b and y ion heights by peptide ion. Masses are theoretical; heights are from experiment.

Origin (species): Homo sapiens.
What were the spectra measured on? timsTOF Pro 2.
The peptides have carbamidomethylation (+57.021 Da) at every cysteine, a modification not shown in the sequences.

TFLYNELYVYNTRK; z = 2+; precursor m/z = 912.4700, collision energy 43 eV
249.123 : 0.232 (b2)
362.207 : 0.779 (b3)
404.262 : 0.536 (y3)
518.305 : 0.558 (y4)
639.314 : 0.376 (b5)
681.368 : 0.260 (y5)
768.356 : 0.520 (b6)
780.436 : 0.773 (y6)
881.440 : 0.458 (b7)
943.500 : 0.354 (y7)
1056.584 : 0.193 (y8)
1143.572 : 0.332 (b9)
1185.626 : 0.199 (y9)
1299.669 : 1.000 (y10)
1306.635 : 0.254 (b10)
1462.733 : 0.144 (y11)
1575.817 : 0.425 (y12)

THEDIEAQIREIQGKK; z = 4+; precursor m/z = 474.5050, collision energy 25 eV
239.114 : 0.088 (b2)
275.208 : 0.192 (y2)
332.229 : 0.176 (y3)
368.156 : 0.127 (b3)
429.761 : 0.237 (y7^2)
460.288 : 0.219 (y4)
462.707 : 0.321 (b8^2)
483.183 : 0.618 (b4)
486.303 : 0.479 (y8^2)
550.333 : 0.301 (y9^2)
573.372 : 0.123 (y5)
585.851 : 0.722 (y10^2)
596.267 : 1.000 (b5)
597.299 : 0.125 (b10^2)
650.373 : 0.221 (y11^2)
661.820 : 0.223 (b11^2)
702.414 : 0.182 (y6)
706.915 : 0.182 (y12^2)
718.362 : 0.254 (b12^2)
725.310 : 0.487 (b6)
796.347 : 0.266 (b7)
924.406 : 0.155 (b8)
971.600 : 0.068 (y8)

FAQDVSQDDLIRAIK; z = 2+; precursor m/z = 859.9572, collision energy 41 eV
260.197 : 0.698 (y2)
331.234 : 0.651 (y3)
347.171 : 0.236 (b3)
462.198 : 0.736 (b4)
487.335 : 0.915 (y4)
561.267 : 0.727 (b5)
713.503 : 0.792 (y6)
776.357 : 1.000 (b7)
828.530 : 0.594 (y7)
891.384 : 0.670 (b8)
943.557 : 0.594 (y8)
1071.616 : 0.509 (y9)
1158.648 : 0.566 (y10)
1232.579 : 0.500 (b11)
1257.716 : 0.632 (y11)
1372.743 : 0.934 (y12)
1388.680 : 0.302 (b12)
1459.718 : 0.330 (b13)
1500.802 : 0.085 (y13)

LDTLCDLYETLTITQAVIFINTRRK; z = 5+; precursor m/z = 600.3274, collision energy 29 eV
229.118 : 0.103 (b2)
330.166 : 0.328 (b3)
443.250 : 0.472 (b4)
467.783 : 0.979 (y7^2)
524.325 : 0.718 (y8^2)
573.859 : 0.431 (y9^2)
603.281 : 0.497 (b5)
609.378 : 0.718 (y10^2)
673.407 : 0.369 (y11^2)
718.308 : 0.436 (b6)
723.931 : 0.610 (y12^2)
780.473 : 1.000 (y13^2)
830.996 : 0.692 (y14^2)
831.392 : 0.441 (b7)
887.539 : 0.513 (y15^2)
938.062 : 0.359 (y16^2)
994.455 : 0.461 (b8)
1123.498 : 0.349 (b9)
1224.545 : 0.349 (b10)

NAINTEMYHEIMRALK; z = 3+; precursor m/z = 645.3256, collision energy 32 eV
299.171 : 0.405 (b3)
413.214 : 0.331 (b4)
487.335 : 0.301 (y4)
580.816 : 0.426 (y9^2)
618.376 : 0.230 (y5)
643.305 : 0.417 (b6)
646.336 : 0.138 (y10^2)
710.857 : 0.420 (y11^2)
731.460 : 0.224 (y6)
761.381 : 0.292 (y12^2)
818.403 : 0.506 (y13^2)
860.502 : 0.184 (y7)
874.945 : 1.000 (y14^2)
910.463 : 0.285 (y15^2)
997.561 : 0.384 (y8)
1074.467 : 0.169 (b9)
1160.625 : 0.224 (y9)
1291.665 : 0.129 (y10)
1420.708 : 0.166 (y11)

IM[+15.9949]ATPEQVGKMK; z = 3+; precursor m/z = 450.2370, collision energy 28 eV
261.127 : 0.442 (b2)
278.153 : 0.384 (y2)
406.248 : 0.529 (y3)
458.750 : 0.471 (y8^2)
463.270 : 0.518 (y4)
509.273 : 1.000 (y9^2)
530.264 : 0.384 (b5)
562.338 : 0.971 (y5)
690.397 : 0.453 (y6)
787.365 : 0.465 (b7)
819.439 : 0.372 (y7)
916.492 : 0.285 (y8)
1017.540 : 0.384 (y9)

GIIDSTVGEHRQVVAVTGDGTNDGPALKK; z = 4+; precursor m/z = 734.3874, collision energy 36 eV
284.197 : 0.375 (b3)
388.292 : 0.380 (y3)
399.224 : 0.610 (b4)
421.740 : 0.380 (y8^2)
472.264 : 0.563 (y9^2)
500.775 : 0.737 (y10^2)
556.382 : 0.244 (y5)
558.288 : 0.437 (y11^2)
586.799 : 0.662 (y12^2)
613.403 : 0.366 (y6)
637.323 : 0.446 (y13^2)
647.331 : 0.639 (b12^2)
686.857 : 0.460 (y14^2)
696.865 : 0.605 (b13^2)
722.376 : 0.488 (y15^2)
728.430 : 0.455 (y7)
746.399 : 0.460 (b14^2)
771.910 : 0.803 (y16^2)
781.918 : 0.451 (b15^2)
831.452 : 0.517 (b16^2)
842.473 : 0.296 (y8)
881.976 : 0.559 (b17^2)
885.473 : 1.000 (y18^2)
943.521 : 0.338 (y9)
968.000 : 0.544 (b19^2)
996.511 : 0.751 (b20^2)
1000.542 : 0.221 (y10)
1009.495 : 0.333 (b10)
1032.053 : 0.432 (y20^2)
1047.035 : 0.047 (b21^2)
1115.569 : 0.394 (y11)
1125.085 : 0.789 (y22^2)
1165.596 : 0.291 (b11)
1172.591 : 0.390 (y12)
1174.620 : 0.141 (y23^2)
1225.143 : 0.131 (y24^2)
1273.638 : 0.563 (y13)
1326.173 : 0.202 (y26^2)
1372.707 : 0.272 (y14)
1491.791 : 0.282 (b14)

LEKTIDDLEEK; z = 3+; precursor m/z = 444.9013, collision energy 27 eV
243.134 : 0.232 (b2)
276.155 : 0.310 (y2)
317.158 : 0.258 (y5^2)
371.229 : 0.310 (b3)
405.198 : 0.310 (y3)
472.277 : 0.264 (b4)
518.282 : 0.426 (y4)
545.785 : 0.339 (y9^2)
585.361 : 0.246 (b5)
610.306 : 0.446 (y10^2)
633.309 : 0.220 (y5)
748.336 : 1.000 (y6)
815.415 : 0.446 (b7)
861.420 : 0.241 (y7)
928.499 : 0.165 (b8)
962.468 : 0.858 (y8)

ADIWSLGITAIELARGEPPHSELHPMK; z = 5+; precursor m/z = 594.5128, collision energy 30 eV
375.206 : 0.490 (y3)
486.235 : 0.452 (b4)
489.745 : 0.312 (y8^2)
573.267 : 0.618 (b5)
586.798 : 1.000 (y10^2)
625.349 : 0.548 (y5)
754.392 : 0.713 (y6)
841.424 : 0.599 (y7)

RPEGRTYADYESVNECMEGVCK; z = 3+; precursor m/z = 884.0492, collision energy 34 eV
463.233 : 0.690 (y4)
523.754 : 0.620 (b9^2)
592.276 : 0.437 (y5)
669.807 : 0.704 (b11^2)
713.323 : 1.000 (b12^2)
883.347 : 0.345 (y7)
884.400 : 0.641 (b15^2)
1312.533 : 0.416 (y11)